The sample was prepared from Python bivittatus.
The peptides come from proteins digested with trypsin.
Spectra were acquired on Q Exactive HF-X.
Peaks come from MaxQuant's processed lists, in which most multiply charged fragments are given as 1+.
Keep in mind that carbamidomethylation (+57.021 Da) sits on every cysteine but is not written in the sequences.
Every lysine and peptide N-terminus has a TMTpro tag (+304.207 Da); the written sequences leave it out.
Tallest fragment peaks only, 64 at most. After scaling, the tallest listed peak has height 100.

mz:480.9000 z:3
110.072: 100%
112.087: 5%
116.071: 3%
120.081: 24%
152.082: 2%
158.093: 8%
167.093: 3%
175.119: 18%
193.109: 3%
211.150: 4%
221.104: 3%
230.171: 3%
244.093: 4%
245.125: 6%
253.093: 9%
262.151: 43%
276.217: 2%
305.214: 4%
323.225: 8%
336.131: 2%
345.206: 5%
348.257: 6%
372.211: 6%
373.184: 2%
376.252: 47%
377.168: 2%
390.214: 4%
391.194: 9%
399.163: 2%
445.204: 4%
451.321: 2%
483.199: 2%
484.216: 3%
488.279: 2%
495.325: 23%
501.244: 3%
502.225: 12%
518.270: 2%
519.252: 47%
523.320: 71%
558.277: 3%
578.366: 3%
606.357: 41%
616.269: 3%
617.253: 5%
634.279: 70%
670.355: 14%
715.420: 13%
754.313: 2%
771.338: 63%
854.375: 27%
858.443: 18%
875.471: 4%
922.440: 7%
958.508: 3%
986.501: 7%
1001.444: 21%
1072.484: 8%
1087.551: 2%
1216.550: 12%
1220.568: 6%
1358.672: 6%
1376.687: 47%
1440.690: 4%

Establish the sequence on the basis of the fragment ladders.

With m/z 480.9000 and charge 3+, the precursor has a neutral mass of 1439.678 Da.

y series, C-terminal end first, starting from the mass of water plus a proton (19.018):
y1 175.119: +156.101 = R
y2 262.151: +87.032 = S
y3 391.194: +129.043 = E
y4 519.252: +128.058 = Q
y5 634.279: +115.027 = D
y6 771.338: +137.059 = H
From the last y ion to the whole peptide (MH+): 669.35 = an unresolved gap

b ladder as read from the N-terminus, with a proton (1.007) as the base:
b1 376.252: +375.245 = A with the terminal +304.21
b2 523.320: +147.068 = F
b3 670.355: +147.035 = M(+15.99)
b5 922.440: +252.085 = a gap (could be D + H, in either order)

The matching sequence is AFM[Oxidation]HDQESR, which has a calculated mass of 1439.679 Da.

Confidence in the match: confident
Fragment annotation:
110.072  Imm-H
112.087  Imm-R-NH3
120.081  Imm-F
158.093  y1-NH3
175.119  y1
244.093  internal DQ
245.125  y2-NH3
253.093  internal HD
262.151  y2
305.214  cleaved tag
348.257  a1
373.184  y3-H2O
376.252  b1
377.168  y6-H2O²⁺
391.194  y3
495.325  a2
501.244  y4-H2O
502.225  y4-NH3
519.252  y4
523.320  b2
606.357  b3-CH4SO
616.269  y5-H2O
617.253  y5-NH3
634.279  y5
670.355  b3
754.313  y6-NH3
771.338  y6
854.375  y7-CH4SO
858.443  b5-CH4SO
922.440  b5
986.501  b6-CH4SO
1001.444  y8-CH4SO
1440.690  precursor